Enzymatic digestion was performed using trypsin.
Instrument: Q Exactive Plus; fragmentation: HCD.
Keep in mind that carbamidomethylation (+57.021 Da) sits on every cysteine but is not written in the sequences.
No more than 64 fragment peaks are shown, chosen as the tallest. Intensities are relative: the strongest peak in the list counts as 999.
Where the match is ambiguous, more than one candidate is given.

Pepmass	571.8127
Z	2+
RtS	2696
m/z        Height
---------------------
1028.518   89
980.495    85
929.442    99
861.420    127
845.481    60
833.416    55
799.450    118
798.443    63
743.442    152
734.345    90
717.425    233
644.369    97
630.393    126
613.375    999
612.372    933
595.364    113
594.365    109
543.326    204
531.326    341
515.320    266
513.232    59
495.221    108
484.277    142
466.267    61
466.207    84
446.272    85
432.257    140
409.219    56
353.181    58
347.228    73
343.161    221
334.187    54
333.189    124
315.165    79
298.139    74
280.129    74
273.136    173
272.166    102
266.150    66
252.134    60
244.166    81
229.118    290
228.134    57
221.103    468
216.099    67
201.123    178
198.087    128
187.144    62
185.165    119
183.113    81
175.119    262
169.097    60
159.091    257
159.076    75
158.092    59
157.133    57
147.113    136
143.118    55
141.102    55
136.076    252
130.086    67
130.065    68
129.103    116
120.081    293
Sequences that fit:
1) [Gln->pyro-Glu]-QSVQSVVVSAR (prob. 0.99)
PTMs: cyclisation to pyroglutamate on the N-terminus
Calculated monoisotopic mass: 1141.6091 Da
Intensity explained: 29%
Cleavages seen: 7 of 10
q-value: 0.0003
Measured neutral mass: 1141.611 Da
Order not shown by the fragments: Q1-V3, S9-A10
Marked peaks:
175.119	y1 +R
333.189	y3 +SA
432.257	y4 +V
531.326	y5 +V
630.393	y6 +V
717.425	y7 +S
845.481	y8 +Q
298.139	b3 +[Gln->pyro-Glu]-QSV
513.232	b5 +QS
158.092	y1-NH3
613.375	y6-NH3
280.129	b3-H2O
495.221	b5-H2O
315.165	int. SVQ
Probably mixed in: LDNWPPASLK/2 at m/z 570.80, with y1 147.113, b2 229.118, b3 343.161, y3 347.228, y5 515.320, y6 612.372